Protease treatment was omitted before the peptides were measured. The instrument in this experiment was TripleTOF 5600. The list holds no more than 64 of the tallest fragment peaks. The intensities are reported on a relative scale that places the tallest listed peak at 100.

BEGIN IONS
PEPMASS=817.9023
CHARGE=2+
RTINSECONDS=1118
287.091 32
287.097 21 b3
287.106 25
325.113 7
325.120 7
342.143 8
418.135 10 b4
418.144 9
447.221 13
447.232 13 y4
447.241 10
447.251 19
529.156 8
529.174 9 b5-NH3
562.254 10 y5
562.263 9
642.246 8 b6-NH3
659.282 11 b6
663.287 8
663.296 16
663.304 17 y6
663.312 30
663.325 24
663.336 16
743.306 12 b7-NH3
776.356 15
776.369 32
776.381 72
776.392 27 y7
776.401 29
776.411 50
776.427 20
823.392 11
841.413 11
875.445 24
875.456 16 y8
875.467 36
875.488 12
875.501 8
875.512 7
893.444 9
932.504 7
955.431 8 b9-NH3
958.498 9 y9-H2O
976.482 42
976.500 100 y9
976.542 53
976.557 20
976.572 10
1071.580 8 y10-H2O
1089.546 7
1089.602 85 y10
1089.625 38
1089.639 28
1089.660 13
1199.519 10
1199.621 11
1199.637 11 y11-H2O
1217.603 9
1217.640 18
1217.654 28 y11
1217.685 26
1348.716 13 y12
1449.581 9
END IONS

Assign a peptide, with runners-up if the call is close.
DGNMQLTVLTDRSQG
Reliability: almost certain, 99%